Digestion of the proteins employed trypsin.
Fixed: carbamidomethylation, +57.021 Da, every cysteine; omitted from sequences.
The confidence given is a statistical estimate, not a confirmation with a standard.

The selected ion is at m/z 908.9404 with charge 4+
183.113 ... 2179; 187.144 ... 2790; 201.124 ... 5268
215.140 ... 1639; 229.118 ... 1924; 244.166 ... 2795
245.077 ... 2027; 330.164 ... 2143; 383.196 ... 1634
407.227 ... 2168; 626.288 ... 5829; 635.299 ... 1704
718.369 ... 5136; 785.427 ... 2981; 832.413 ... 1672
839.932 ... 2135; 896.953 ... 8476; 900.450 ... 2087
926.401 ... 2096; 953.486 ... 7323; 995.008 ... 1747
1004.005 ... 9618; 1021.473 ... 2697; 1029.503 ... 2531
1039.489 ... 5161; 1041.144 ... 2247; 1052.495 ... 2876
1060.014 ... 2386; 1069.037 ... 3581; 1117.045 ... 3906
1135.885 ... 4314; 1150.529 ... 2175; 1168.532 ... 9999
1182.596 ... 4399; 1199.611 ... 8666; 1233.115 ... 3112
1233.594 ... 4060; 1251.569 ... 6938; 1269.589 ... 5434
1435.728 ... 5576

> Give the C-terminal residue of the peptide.
Residue: lysine (K).

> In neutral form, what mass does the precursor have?
Taking the proton mass 1.00728 off the m/z and then multiplying by 4 gives 3631.732 Da.

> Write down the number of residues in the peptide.
Residues: 31.

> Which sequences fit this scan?
EVTALHDCLETIDETLDELHVAVEDLHQYPK (99%)

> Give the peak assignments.
187.144 [internal-TI-CO], 201.124 [a(2)], 215.140 [internal-TI], 229.118 [b(2)], 244.166 [y(2)], 245.077 [internal-DE], 330.164 [b(3)], 383.196 [b(4)-H2O], 407.227 [y(3)], 626.288 [b(11)-H2O++], 635.299 [b(11)++], 718.369 [y(12)++], 785.427 [y(6)], 896.953 [y(15)++], 900.450 [y(7)], 926.401 [b(8)], 953.486 [y(16)++], 995.008 [y(17)-H2O++], 1004.005 [y(17)++], 1021.473 [b(9)-H2O], 1029.503 [y(8)], 1039.489 [b(9)], 1060.014 [y(18)-NH3++], 1117.045 [y(19)-H2O++], 1150.529 [b(10)-H2O], 1168.532 [b(10)], 1182.596 [y(20)++], 1199.611 [y(10)], 1233.115 [y(21)++], 1251.569 [b(11)-H2O], 1269.589 [b(11)], 1435.728 [y(12)]

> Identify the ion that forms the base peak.
The ion observed at m/z 1168.532 is b(10). It represents the first 10 residues (EVTALHDCLE), charge 1+.